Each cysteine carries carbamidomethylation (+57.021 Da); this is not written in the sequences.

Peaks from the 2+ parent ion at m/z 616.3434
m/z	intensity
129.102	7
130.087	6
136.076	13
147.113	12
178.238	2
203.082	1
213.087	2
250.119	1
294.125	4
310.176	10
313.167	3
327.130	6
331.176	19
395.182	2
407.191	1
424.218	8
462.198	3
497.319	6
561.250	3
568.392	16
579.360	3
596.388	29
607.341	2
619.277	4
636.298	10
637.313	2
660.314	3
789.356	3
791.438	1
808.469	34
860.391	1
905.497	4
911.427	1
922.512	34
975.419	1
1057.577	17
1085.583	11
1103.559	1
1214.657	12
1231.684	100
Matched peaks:
* 129.102 = y1-H2O
* 130.087 = y1-NH3
* 136.076 = imm(Y)
* 147.113 = y1
* 213.087 = int PD
* 310.176 = y2
* 327.130 = int PDN
* 407.191 = y3-NH3
* 424.218 = y3
* 497.319 = b4
* 568.392 = a5
* 579.360 = b5-NH3
* 596.388 = b5
* 607.341 = precursor-H2O 2+
* 619.277 = y5-NH3
* 636.298 = y5
* 791.438 = b7-NH3
* 808.469 = b7
* 922.512 = b8
* 1057.577 = y9-H2O
* 1085.583 = b9
* 1231.684 = precursor
Proposed sequence: RLLNVPDNYK (confidence 99%)
PTMs: none; Share of listed intensity explained: 83%; Bond coverage: 5 of 9; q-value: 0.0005; Protein: Phosphoserine aminotransferase (LOC113500574, A0A7E5W997); Location: 59-68; Taxon: Trichoplusia ni

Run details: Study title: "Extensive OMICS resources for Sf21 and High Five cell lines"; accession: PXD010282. Species listed for the study: Spodoptera frugiperda and Trichoplusia ni. Protein cleavage by trypsin. Multiply charged fragments may be listed at their singly charged m/z, since the data were charge-deconvoluted.